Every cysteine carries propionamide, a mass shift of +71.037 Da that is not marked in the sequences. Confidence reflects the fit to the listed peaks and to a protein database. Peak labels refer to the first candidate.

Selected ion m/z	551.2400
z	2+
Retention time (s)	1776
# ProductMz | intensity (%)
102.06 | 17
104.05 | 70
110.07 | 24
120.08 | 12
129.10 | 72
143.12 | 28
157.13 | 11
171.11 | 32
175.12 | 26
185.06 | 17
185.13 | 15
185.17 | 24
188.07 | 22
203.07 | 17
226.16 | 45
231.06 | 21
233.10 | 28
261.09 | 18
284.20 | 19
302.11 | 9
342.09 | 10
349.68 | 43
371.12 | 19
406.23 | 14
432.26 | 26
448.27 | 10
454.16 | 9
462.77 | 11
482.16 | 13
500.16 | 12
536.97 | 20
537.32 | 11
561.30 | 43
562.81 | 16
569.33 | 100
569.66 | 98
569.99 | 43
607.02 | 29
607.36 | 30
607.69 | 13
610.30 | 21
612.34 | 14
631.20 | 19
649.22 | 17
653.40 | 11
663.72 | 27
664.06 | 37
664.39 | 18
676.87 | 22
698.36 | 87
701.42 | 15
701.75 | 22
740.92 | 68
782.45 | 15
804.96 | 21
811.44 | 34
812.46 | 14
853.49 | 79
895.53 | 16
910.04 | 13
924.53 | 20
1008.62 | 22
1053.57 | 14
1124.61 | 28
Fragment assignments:
  129.10 y1-H2O
  104.05 Imm-M
  231.06 b2
  610.30 y5
  203.07 a2
  120.08 Imm-F
Peptide: DDNFGQFMK
ID confidence: 90%
Monoisotopic mass: 1100.4597 Da; Bonds covered: 2 of 8; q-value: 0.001; Neutral mass: 1100.465 Da; Order taken from the database: N3-F4, G5-K9

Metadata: The sample was obtained from Desulfofundulus sp. TPOSR. Conditions of this sample: strain: TPOSR (DSM 110707); genome: GCF_011393055.1; material: cells; treatment: lactate (20 mM) as electron donor; time: mid-exponential phase. Cleavage enzyme: trypsin. Tandem mass spectra were obtained on Orbitrap Exploris 480 by means of HCD fragmentation.